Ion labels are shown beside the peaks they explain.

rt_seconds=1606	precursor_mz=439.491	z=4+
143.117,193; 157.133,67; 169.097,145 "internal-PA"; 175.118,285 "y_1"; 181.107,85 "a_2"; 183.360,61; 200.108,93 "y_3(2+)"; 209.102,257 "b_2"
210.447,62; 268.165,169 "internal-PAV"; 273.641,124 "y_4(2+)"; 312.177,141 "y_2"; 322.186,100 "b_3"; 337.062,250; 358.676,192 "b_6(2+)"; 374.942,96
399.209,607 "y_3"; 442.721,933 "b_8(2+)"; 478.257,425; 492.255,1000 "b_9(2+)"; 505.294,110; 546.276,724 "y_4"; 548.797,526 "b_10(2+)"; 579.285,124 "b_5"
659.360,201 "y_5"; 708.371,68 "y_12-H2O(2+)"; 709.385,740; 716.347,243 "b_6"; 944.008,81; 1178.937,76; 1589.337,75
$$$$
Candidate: HALEQHPAVLLFSHR, probability 0.99
Molecular formula: C80H123N25O20
Calculated mass: 1753.9376 Da
Explained intensity: 73%
Backbone bonds with an ion: 11 of 14
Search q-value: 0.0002
Species: Mycolicibacterium smegmatis
Observed mass: 1753.935 Da
Residues the ladder does not order: H1-A2, E4-Q5, P7-A8

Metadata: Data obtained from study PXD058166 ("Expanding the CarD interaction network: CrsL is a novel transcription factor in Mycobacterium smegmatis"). Species: Mycolicibacterium smegmatis. Digestion protease: trypsin. Recorded with HCD fragmentation (instrument: Orbitrap Fusion Lumos).